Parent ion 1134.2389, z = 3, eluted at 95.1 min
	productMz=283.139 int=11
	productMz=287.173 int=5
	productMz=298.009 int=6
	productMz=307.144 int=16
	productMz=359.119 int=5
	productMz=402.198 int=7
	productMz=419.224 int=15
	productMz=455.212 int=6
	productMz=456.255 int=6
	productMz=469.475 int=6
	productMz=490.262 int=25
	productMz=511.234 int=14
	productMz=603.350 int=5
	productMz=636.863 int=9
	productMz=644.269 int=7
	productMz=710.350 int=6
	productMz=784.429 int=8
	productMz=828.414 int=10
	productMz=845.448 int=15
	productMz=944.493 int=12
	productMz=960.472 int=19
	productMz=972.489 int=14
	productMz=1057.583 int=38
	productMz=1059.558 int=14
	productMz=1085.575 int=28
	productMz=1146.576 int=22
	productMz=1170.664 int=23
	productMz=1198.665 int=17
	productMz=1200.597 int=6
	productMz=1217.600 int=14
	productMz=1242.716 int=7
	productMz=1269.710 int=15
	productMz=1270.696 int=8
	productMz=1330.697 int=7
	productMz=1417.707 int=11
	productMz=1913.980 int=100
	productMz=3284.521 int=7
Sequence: LRGELSQGMILAGEDENGLSLASVDQNLANGTK
Estimated probability: 99%
Modifications: none | Chemical formula: C141H238N42O53S | Calculated mass: 3399.6940 Da | Precursor mass error: +0.3 ppm | Share of listed intensity explained: 58% | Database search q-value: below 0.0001 | Protein: Methionine--tRNA ligase (metG, A0A0B6AGZ0) | Residues: 626-658 | Taxon: Priestia megaterium | Precursor neutral mass: 3399.695 Da
Annotated peaks:
	productMz=283.139 int=11 annotation=n/a
	productMz=287.173 int=5 annotation=y3-H2O
	productMz=298.009 int=6 annotation=n/a
	productMz=307.144 int=16 annotation=n/a
	productMz=359.119 int=5 annotation=internal DEN
	productMz=402.198 int=7 annotation=y4-NH3
	productMz=419.224 int=15 annotation=y4
	productMz=455.212 int=6 annotation=n/a
	productMz=456.255 int=6 annotation=b4
	productMz=469.475 int=6 annotation=n/a
	productMz=490.262 int=25 annotation=y5
	productMz=511.234 int=14 annotation=n/a
	productMz=603.350 int=5 annotation=y6
	productMz=636.863 int=9 annotation=n/a
	productMz=644.269 int=7 annotation=n/a
	productMz=710.350 int=6 annotation=n/a
	productMz=784.429 int=8 annotation=b7
	productMz=828.414 int=10 annotation=y8-NH3
	productMz=845.448 int=15 annotation=y8
	productMz=944.493 int=12 annotation=a9
	productMz=960.472 int=19 annotation=y9
	productMz=972.489 int=14 annotation=b9
	productMz=1057.583 int=38 annotation=a10
	productMz=1059.558 int=14 annotation=n/a
	productMz=1085.575 int=28 annotation=b10
	productMz=1146.576 int=22 annotation=y11
	productMz=1170.664 int=23 annotation=a11
	productMz=1198.665 int=17 annotation=b11
	productMz=1200.597 int=6 annotation=y12-NH3
	productMz=1217.600 int=14 annotation=y12
	productMz=1242.716 int=7 annotation=n/a
	productMz=1269.710 int=15 annotation=b12
	productMz=1270.696 int=8 annotation=n/a
	productMz=1330.697 int=7 annotation=y13
	productMz=1417.707 int=11 annotation=n/a
	productMz=1913.980 int=100 annotation=n/a
	productMz=3284.521 int=7 annotation=n/a

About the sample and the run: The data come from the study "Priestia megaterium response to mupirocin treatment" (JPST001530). Source species: Priestia megaterium NBRC 15308 = ATCC 14581. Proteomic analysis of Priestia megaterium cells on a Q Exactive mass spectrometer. Experimental condition: strain: NBRC 15308 (ATCC 14581). The peptides result from digestion with trypsin. Instrument = Q Exactive.